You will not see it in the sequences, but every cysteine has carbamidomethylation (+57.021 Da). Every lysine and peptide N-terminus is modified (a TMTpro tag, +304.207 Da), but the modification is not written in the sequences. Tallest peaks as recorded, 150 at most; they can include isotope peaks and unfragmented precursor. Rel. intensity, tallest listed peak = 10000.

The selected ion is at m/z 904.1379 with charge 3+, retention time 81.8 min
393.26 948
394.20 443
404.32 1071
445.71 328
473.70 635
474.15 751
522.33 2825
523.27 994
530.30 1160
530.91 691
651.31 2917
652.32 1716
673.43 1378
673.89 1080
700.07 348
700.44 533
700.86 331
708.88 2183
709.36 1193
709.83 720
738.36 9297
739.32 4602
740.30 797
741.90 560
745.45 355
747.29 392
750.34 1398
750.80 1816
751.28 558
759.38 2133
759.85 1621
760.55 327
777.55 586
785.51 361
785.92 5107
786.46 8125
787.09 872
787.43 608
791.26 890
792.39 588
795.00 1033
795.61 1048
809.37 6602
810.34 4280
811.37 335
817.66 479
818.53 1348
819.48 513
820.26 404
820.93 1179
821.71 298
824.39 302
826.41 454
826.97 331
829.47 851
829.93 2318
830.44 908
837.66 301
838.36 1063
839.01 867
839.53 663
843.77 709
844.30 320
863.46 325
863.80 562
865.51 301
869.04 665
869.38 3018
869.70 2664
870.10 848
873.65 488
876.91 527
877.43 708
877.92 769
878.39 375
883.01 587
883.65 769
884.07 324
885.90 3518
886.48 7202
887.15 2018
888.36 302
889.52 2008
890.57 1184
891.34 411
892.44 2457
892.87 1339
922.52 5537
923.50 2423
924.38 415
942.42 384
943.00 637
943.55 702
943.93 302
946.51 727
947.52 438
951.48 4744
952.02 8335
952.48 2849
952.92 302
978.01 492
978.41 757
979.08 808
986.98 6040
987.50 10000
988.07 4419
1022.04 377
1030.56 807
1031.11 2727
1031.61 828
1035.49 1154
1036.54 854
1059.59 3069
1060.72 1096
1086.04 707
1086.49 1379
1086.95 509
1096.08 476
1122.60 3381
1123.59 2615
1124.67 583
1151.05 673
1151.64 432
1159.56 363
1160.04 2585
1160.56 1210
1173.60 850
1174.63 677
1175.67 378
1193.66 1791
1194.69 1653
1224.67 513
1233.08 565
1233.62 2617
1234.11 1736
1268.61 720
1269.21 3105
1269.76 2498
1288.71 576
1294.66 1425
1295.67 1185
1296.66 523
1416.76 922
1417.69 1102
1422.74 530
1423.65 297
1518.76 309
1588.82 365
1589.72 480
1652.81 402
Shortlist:
1. VTAGNAAGLNDGATASLIASEEFAR 0.99
Modifications: only the fixed ones
Chemical formula: C109[13C]7H189N31[15N]2O41
Theoretical neutral mass: 2709.3894 Da
Precursor error: +0.9 ppm
Explained intensity: 48%
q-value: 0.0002
Protein: 3-ketoacyl-CoA thiolase (KY5_6198c, A0A291QI74)
Taxon: Streptomyces formicae
Assignments:
ion	m/z
y3	393.26
b1	404.32
y4	522.33
y4 M+1	523.27
y5	651.31
b12++	673.43
b13++	708.88
y6	738.36
y6 M+1	739.32
b14++	759.38
b15-H2O++	785.92
b15++	795.00
y7	809.37
y7 M+1	810.34
b6	818.53
b6 M+1	819.48
y16++	826.41
b16-H2O++	829.47
b16++	838.36
y17++	883.01
b17-H2O++	885.90
b7	889.52
b7 M+1	890.57
y8	922.52
y8 M+1	923.50
b8	946.51
b8 M+1	947.52
b18++	951.48
b19++	987.50
b20++ or y21-H2O++	1030.56
a9	1031.61
y9	1035.49
y9 M+1	1036.54
b9	1059.59
b9 M+1	1060.72
y10	1122.60
y10 M+1	1123.59
b22++	1159.56
b10	1173.60
b10 M+1	1174.63
y11	1193.66
y11 M+1	1194.69
b23++	1233.62
b24++	1268.61
b11	1288.71
y12	1294.66
y12 M+1	1295.67
b13	1416.76
y14	1422.74
y14 M+1	1423.65
b15	1588.82

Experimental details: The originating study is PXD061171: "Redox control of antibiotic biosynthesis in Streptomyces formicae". In terms of species, the sample is from Streptomyces formicae. Experimental condition: material: whole-cell biomass; medium: SFM agar; time: 5 days growth. The digest was prepared with trypsin. The instrument in this experiment was Orbitrap Eclipse; ions were fragmented by CID. Expect fragment mass errors of up to 0.5 m/z.